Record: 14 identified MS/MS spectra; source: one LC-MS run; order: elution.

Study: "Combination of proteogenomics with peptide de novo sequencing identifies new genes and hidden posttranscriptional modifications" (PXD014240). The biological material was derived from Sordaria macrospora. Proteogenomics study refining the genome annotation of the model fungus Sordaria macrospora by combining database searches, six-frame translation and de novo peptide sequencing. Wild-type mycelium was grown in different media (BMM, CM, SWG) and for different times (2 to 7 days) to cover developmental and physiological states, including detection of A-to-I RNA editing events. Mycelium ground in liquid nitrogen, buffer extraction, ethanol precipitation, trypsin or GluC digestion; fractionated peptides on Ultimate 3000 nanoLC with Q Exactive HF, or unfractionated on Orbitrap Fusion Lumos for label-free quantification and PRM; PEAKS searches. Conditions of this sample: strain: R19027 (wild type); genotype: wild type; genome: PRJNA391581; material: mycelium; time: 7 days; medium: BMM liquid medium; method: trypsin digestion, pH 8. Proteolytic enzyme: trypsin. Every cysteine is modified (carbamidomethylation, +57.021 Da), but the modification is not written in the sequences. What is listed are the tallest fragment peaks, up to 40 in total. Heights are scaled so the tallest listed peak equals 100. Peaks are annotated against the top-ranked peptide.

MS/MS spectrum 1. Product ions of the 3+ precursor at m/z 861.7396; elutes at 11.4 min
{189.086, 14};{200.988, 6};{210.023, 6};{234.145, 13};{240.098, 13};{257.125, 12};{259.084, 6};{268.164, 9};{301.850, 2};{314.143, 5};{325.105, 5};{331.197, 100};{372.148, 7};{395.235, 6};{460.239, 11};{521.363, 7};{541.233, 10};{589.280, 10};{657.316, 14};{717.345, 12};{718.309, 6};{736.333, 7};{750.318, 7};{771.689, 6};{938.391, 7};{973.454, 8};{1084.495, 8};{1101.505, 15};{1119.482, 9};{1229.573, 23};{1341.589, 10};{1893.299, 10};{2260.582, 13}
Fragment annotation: 189.086 = b2, 234.145 = y2, 257.125 = int. QQ, 268.164 = int. PAV, 314.143 = int. QGQ, 331.197 = y3, 372.148 = b4-H2O, 460.239 = y4, 589.280 = y5, 657.316 = b7, 717.345 = y6, 973.454 = y8, 1084.495 = y9-NH3, 1101.505 = y9, 1229.573 = y10
Rank 1: STSNPAVQGQQQQQQQQQEEPSK (0.90)
Theoretical neutral mass: 2582.1957 Da | Matched intensity: 66%

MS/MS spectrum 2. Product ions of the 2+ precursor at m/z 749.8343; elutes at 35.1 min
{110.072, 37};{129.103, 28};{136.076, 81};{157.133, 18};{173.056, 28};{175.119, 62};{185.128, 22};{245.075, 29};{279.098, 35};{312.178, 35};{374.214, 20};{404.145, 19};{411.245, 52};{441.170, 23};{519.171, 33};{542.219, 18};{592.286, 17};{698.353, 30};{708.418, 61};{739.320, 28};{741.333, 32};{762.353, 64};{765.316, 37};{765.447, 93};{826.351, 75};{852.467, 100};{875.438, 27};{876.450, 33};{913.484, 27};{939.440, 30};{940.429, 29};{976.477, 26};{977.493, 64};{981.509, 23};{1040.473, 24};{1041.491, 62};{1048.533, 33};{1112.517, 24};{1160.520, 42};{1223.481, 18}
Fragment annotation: 173.056 = b2, 175.119 = y1, 374.214 = y4, 441.170 = b6-H2O, 542.219 = b7-H2O, 592.286 = y6, 739.320 = y7, 762.353 = y8-CH4SO, 826.351 = y8, 875.438 = y9-CH4SO, 939.440 = y9, 1040.473 = y10
Rank 1: DGAGSATLSM[+15.9949]AM[+15.9949]AGAR (0.99)
Theoretical neutral mass: 1497.6552 Da | Matched intensity: 27%

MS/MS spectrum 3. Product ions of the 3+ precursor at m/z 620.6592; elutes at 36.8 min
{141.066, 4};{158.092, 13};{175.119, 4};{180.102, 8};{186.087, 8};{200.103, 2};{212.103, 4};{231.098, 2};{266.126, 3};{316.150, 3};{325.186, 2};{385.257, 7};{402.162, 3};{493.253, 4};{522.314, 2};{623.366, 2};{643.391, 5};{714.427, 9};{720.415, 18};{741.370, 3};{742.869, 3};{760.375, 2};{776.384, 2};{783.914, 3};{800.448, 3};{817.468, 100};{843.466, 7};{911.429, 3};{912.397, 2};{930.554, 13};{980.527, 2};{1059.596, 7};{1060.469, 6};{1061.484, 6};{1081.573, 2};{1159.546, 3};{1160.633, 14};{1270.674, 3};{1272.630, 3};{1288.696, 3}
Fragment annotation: 158.092 = a2, 175.119 = y1, 186.087 = b2, 200.103 = int. AQ, 231.098 = int. TE, 316.150 = int. TDV, 385.257 = y3, 402.162 = b4, 522.314 = y4, 623.366 = y5, 720.415 = y6, 800.448 = y7-NH3, 817.468 = y7, 930.554 = y8, 1059.596 = y9, 1160.633 = y10, 1288.696 = y11
Rank 1: NATDVAQTELPPTHPIR (0.99)
Theoretical neutral mass: 1858.9537 Da | Matched intensity: 69%

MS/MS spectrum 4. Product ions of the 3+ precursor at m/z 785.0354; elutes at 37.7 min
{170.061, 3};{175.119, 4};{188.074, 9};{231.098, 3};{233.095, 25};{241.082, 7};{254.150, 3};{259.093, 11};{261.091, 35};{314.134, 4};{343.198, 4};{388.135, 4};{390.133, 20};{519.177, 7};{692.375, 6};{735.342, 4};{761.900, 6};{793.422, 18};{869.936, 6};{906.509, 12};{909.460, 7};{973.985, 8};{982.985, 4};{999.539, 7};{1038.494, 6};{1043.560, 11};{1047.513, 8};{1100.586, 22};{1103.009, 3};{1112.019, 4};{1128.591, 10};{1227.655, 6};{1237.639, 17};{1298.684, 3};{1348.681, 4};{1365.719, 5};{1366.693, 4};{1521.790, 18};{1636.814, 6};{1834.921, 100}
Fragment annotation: 175.119 = y1, 231.098 = int. EE-CO, 233.095 = a2, 241.082 = int. EE-H2O, 259.093 = int. EE, 261.091 = b2, 314.134 = int. PTD, 388.135 = int. EEE, 390.133 = b3, 519.177 = b4, 692.375 = y6, 793.422 = y7, 906.509 = y8, 909.460 = y17-NH3++, 973.985 = y18-NH3++, 1038.494 = y19-NH3++, 1043.560 = y9, 1100.586 = y10, 1103.009 = y20-NH3++, 1237.639 = y11, 1348.681 = y12-NH3, 1365.719 = y12, 1521.790 = y14, 1636.814 = y15, 1834.921 = y17
Rank 1: MEEEPTDGVQHGHITSLSVMR (0.99)
Theoretical neutral mass: 2352.0838 Da | Matched intensity: 82%

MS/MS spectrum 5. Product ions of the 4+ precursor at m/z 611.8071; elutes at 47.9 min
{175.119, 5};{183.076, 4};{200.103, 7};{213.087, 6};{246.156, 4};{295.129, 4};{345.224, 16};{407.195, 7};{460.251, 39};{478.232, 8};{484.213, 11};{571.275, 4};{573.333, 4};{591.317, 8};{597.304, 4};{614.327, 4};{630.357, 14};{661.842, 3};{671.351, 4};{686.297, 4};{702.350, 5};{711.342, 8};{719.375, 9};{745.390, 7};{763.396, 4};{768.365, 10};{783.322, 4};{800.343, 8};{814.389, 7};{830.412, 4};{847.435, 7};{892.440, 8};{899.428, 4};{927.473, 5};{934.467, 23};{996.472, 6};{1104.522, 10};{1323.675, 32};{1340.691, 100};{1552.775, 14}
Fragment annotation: 175.119 = y1, 213.087 = int. PD, 246.156 = y2, 345.224 = y3, 460.251 = y4, 484.213 = int. DPRD, 573.333 = y5, 630.357 = y6, 661.842 = y12-H2O++, 711.342 = int. PRDDLN, 745.390 = b7-H2O, 763.396 = b7, 892.440 = b8, 1104.522 = b10, 1323.675 = y12-NH3, 1340.691 = y12, 1552.775 = y14
Rank 1: AKELGYTEPDPRDDLNGLDVAR (0.90)
Theoretical neutral mass: 2443.1979 Da | Matched intensity: 66%

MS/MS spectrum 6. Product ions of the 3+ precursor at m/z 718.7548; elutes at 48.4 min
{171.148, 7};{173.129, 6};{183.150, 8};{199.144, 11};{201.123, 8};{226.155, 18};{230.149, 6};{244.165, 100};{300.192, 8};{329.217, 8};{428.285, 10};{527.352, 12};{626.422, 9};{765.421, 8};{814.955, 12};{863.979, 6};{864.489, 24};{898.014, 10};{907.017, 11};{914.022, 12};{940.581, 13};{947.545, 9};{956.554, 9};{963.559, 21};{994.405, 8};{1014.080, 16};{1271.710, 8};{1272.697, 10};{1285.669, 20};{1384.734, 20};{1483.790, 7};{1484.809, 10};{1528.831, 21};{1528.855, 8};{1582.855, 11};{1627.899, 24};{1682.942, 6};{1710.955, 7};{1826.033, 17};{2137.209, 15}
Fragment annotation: 171.148 = int. VV-CO, 173.129 = int. TV-CO, 199.144 = int. VV, 201.123 = int. TV, 226.155 = y2-H2O, 230.149 = b2, 244.165 = y2, 300.192 = int. TVV, 329.217 = b3, 428.285 = b4, 527.352 = b5, 626.422 = b6, 863.979 = y16++, 940.581 = y8, 947.545 = b18-NH3++, 1484.809 = b14, 1528.831 = y14, 1627.899 = y15, 1710.955 = b16, 1826.033 = y17
Rank 1: KTVVVVGTVTDDNRLLTVPK (0.99)
Theoretical neutral mass: 2153.2420 Da | Matched intensity: 56%

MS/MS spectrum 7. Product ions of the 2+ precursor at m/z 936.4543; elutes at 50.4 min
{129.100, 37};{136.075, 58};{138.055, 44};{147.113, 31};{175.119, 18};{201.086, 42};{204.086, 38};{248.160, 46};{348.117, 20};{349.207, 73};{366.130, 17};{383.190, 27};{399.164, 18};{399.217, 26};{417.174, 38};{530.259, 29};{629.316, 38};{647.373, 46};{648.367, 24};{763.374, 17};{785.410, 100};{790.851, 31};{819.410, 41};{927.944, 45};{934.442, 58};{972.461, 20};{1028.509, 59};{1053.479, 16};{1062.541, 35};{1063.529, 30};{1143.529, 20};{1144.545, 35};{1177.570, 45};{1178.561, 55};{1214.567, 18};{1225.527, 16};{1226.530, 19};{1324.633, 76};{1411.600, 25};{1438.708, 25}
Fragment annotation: 129.100 = y1-H2O, 147.113 = y1, 201.086 = b2, 248.160 = y2, 349.207 = y3, 417.174 = b4-H2O, 530.259 = b5-H2O, 647.373 = y6, 819.410 = y8, 927.944 = precursor-NH3++, 934.442 = y9, 1053.479 = b9, 1062.541 = y10, 1177.570 = y11, 1225.527 = b11, 1226.530 = b11 iso1, 1324.633 = y12
Rank 1: EAFSLFDKDGDGQITTK (0.99)
Theoretical neutral mass: 1870.8949 Da | Matched intensity: 48%

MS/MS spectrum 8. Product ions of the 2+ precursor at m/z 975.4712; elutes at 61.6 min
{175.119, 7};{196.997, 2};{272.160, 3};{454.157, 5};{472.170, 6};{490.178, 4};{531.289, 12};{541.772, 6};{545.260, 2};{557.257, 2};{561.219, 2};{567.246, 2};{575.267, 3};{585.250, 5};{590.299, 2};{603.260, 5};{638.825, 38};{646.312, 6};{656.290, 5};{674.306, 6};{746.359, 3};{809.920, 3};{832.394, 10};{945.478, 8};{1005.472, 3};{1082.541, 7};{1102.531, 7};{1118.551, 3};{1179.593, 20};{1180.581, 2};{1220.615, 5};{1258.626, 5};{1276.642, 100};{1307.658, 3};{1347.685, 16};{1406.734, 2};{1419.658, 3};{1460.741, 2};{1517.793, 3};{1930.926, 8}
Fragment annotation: 175.119 = y1, 272.160 = int. TGL, 472.170 = b5-H2O, 490.178 = b5, 531.289 = y5, 541.772 = y9++, 575.267 = a6, 585.250 = b6-H2O, 590.299 = y10++, 603.260 = b6, 638.825 = y11++, 646.312 = y6, 656.290 = b7-H2O, 674.306 = b7, 746.359 = int. PPHLWD, 809.920 = y15++, 832.394 = y7, 945.478 = y8, 1005.472 = b10, 1082.541 = y9, 1118.551 = b11, 1179.593 = y10, 1258.626 = y11-H2O, 1276.642 = y11, 1347.685 = y12, 1419.658 = b13, 1517.793 = y14
Rank 1: ESDTGLAPPHLWDVAADR (0.99)
Theoretical neutral mass: 1948.9279 Da | Matched intensity: 87%

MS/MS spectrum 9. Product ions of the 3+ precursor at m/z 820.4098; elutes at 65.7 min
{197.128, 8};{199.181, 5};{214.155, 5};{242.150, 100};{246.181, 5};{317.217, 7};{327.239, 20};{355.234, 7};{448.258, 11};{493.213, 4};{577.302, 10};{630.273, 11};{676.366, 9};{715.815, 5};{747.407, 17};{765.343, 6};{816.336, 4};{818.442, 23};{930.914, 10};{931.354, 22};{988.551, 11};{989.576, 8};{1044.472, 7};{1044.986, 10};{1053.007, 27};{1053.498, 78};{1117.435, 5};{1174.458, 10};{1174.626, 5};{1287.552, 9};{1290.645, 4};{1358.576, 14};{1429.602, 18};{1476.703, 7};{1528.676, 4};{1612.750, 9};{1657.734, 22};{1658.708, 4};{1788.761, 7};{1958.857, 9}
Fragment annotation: 214.155 = a3, 242.150 = b3, 246.181 = y2, 317.217 = y3, 327.239 = a4, 355.234 = b4, 448.258 = y4, 493.213 = int. PGSHN, 577.302 = y5, 630.273 = int. PGSHNH, 676.366 = y6, 747.407 = y7, 818.442 = y8, 988.551 = y10, 1044.472 = y20-NH3++, 1053.007 = y20++, 1174.626 = y11, 1528.676 = b15
Rank 1: AGLIPGSHNHGEDWGLAAVEMAVK (0.99)
Theoretical neutral mass: 2458.2063 Da | Matched intensity: 51%

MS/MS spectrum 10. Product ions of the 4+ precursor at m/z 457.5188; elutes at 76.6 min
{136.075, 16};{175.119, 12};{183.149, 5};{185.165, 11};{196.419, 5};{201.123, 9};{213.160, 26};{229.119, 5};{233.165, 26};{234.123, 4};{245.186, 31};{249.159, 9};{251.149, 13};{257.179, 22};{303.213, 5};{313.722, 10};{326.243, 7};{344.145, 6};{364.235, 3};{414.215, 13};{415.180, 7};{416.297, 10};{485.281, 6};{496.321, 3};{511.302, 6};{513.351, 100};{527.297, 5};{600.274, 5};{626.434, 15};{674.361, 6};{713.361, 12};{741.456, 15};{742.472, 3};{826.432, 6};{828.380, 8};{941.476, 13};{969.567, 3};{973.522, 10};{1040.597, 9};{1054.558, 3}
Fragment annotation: 136.075 = Imm-Y, 175.119 = y1, 201.123 = int. DL-CO, 229.119 = int. DL, 233.165 = a2, 251.149 = int. LH, 257.179 = y4++, 303.213 = y2, 313.722 = y5++, 344.145 = int. DLD, 364.235 = int. ILH, 414.215 = int. LHY, 415.180 = int. ADLD, 416.297 = y3, 485.281 = y8++, 496.321 = y4-NH3, 511.302 = b4, 513.351 = y4, 527.297 = int. ILHY, 626.434 = y5, 674.361 = b5, 741.456 = y6, 969.567 = y8, 973.522 = b8, 1040.597 = y9
Rank 1: FILHYIADLDIPIKR (0.99)
Theoretical neutral mass: 1826.0454 Da | Matched intensity: 70%

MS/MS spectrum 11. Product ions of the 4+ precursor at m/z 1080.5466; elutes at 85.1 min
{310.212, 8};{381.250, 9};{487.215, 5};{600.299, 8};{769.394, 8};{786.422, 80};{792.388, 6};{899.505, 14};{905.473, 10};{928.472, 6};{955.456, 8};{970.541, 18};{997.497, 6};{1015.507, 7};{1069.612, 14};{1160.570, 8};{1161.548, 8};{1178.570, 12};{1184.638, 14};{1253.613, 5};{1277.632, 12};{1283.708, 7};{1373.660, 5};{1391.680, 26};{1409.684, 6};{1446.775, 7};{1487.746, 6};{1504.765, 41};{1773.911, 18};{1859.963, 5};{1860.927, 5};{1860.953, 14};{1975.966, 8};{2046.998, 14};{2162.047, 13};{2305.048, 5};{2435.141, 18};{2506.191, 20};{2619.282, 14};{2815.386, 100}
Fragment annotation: 310.212 = int. IPV, 381.250 = int. PVIA, 487.215 = b5, 600.299 = b6, 769.394 = y7-NH3, 786.422 = y7, 899.505 = y8, 928.472 = b9, 970.541 = y9, 997.497 = b10-H2O, 1015.507 = b10, 1069.612 = y10, 1160.570 = b11-H2O, 1161.548 = y21++, 1178.570 = b11, 1184.638 = y11, 1277.632 = b12, 1283.708 = y12, 1373.660 = b13-H2O, 1391.680 = b13, 1446.775 = y13, 1487.746 = b14-NH3, 1504.765 = b14, 1773.911 = y16, 1860.953 = y17, 1975.966 = y18, 2046.998 = y19, 2162.047 = y20, 2305.048 = y21-NH3, 2435.141 = y22, 2506.191 = y23, 2619.282 = y24, 2815.386 = y26
Rank 1: TDAQAIKEASYVNIPVIALCDADSPTEYVDVAIPTNNKGR (0.99)
Theoretical neutral mass: 4318.1427 Da | Matched intensity: 92%

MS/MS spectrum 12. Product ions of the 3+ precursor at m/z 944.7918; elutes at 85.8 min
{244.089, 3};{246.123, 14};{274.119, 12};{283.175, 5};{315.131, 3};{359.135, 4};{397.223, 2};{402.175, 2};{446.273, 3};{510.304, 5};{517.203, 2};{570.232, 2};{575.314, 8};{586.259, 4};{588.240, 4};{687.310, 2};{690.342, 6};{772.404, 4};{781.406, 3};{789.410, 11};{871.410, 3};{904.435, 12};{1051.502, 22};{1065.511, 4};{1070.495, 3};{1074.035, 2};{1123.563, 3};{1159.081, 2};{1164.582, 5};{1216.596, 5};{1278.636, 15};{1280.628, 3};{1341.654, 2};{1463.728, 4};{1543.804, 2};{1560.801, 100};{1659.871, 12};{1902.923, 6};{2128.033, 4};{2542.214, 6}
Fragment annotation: 246.123 = a2, 274.119 = b2, 283.175 = int. PGK, 315.131 = int. QDA, 359.135 = int. DGW, 402.175 = b3, 446.273 = y4, 510.304 = int. PGKNL, 517.203 = b4, 570.232 = b5-H2O, 575.314 = y5, 588.240 = b5, 687.310 = b6, 690.342 = y6, 789.410 = y7, 904.435 = y8, 1051.502 = y9, 1164.582 = y10, 1278.636 = y11, 1560.801 = y14, 1659.871 = y15, 2128.033 = y19-H2O, 2542.214 = y23-NH3
Rank 1: SWQDAVQDGWVPGKNLFDVDEAISR (0.99)
Theoretical neutral mass: 2831.3515 Da | Matched intensity: 82%

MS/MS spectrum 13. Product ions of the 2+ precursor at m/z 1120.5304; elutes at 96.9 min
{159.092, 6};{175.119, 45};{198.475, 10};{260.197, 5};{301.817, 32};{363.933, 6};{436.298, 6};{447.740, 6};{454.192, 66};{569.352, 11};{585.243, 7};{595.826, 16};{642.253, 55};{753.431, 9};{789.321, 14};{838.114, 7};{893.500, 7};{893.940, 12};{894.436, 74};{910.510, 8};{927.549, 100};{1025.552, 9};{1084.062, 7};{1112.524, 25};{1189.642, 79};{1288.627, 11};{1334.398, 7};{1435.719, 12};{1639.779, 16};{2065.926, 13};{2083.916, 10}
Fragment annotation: 175.119 = y1, 454.192 = b4, 569.352 = y5-NH3, 642.253 = b6, 789.321 = b7, 893.940 = y15++, 910.510 = y8-NH3, 927.549 = y8, 1025.552 = y9-NH3, 1189.642 = y10, 2065.926 = b18
Rank 1: [-17.0265]-QLNDMGFFDFDQNVAALRR (0.90)
Theoretical neutral mass: 2239.0480 Da | Matched intensity: 60%

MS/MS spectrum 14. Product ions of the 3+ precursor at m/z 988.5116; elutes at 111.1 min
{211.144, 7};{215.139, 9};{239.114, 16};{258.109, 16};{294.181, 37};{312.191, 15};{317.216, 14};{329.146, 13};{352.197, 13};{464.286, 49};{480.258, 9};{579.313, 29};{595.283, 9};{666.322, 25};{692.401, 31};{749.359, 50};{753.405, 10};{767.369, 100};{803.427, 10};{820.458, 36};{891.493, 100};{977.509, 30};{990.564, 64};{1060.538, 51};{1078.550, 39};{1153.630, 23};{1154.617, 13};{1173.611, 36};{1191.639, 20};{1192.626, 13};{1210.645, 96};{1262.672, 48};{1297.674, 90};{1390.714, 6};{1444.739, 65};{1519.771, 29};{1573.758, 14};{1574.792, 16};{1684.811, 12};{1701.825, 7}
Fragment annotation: 211.144 = int. PL, 215.139 = int. LT, 239.114 = b2, 258.109 = int. QE, 294.181 = int. TPL-H2O, 312.191 = int. TPL, 317.216 = y3, 329.146 = int. AQE, 352.197 = b3, 464.286 = y4, 480.258 = b4, 579.313 = y5, 595.283 = b5, 666.322 = b6, 692.401 = y6, 749.359 = b7-H2O, 767.369 = b7, 803.427 = y7-NH3, 820.458 = y7, 891.493 = y8, 977.509 = b9, 990.564 = y9, 1060.538 = b10-H2O, 1078.550 = b10, 1153.630 = y10, 1173.611 = b11-H2O, 1191.639 = b11, 1192.626 = y11-H2O, 1210.645 = y11, 1262.672 = b12, 1297.674 = y12, 1390.714 = b13, 1444.739 = y13, 1519.771 = b14, 1684.811 = y15-NH3, 1701.825 = y15
Rank 1: THLQDATPLTLAQEFSGYVAQLDFGIK (0.99)
Theoretical neutral mass: 2962.5076 Da | Matched intensity: 96%